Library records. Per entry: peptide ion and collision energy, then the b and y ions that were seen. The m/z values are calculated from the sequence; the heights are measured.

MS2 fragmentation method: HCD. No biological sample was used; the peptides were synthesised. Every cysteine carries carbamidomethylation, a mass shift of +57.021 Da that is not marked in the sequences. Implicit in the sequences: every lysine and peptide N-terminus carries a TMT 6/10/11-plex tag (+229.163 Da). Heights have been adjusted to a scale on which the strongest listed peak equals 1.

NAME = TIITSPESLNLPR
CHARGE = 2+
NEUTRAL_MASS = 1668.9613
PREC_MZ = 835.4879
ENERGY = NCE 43
(175.12, 0.220) y1+
(272.17, 0.360) y2+
(331.22, 1.000) b1+
(385.26, 0.090) y3+
(444.30, 0.660) b2+
(499.30, 0.060) y4+
(557.39, 0.280) b3+
(612.38, 0.040) y5+
(658.43, 0.220) b4+
(699.41, 0.210) y6+
(745.47, 0.250) b5+
(925.51, 0.080) y8+
(971.56, 0.040) b7+
(1012.54, 0.040) y9+
(1058.59, 0.050) b8+
(1113.59, 0.080) y10+
(1226.67, 0.030) y11+

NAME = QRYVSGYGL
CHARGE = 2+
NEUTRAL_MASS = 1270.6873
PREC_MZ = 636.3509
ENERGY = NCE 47
(132.10, 1.000) y1+
(189.12, 0.622) y2+
(352.19, 0.044) y3+
(358.23, 0.866) b1+
(388.73, 0.089) b4++
(432.25, 0.200) b5++
(460.76, 0.333) b6++
(514.33, 0.311) b2+
(542.29, 0.044) b7++
(570.80, 0.044) b8++
(677.39, 0.111) b3+
(776.46, 0.067) b4+
(863.49, 0.133) b5+
(914.47, 0.067) y8+
(920.52, 0.222) b6+

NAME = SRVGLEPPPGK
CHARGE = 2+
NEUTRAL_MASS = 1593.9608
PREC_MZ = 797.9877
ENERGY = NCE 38
(317.20, 0.040) b1+
(376.28, 0.210) y1+
(433.30, 0.030) y2+
(436.26, 0.050) b6++
(473.30, 0.130) b2+
(484.79, 0.170) b7++
(530.35, 0.350) y3+
(533.32, 0.070) b8++
(572.37, 0.030) b3+
(627.40, 0.550) y4+
(629.39, 0.040) b4+
(724.46, 1.000) y5+
(742.48, 0.100) b5+
(853.50, 0.070) y6+
(871.52, 0.920) b6+
(968.57, 0.030) b7+
(1219.70, 0.050) b10+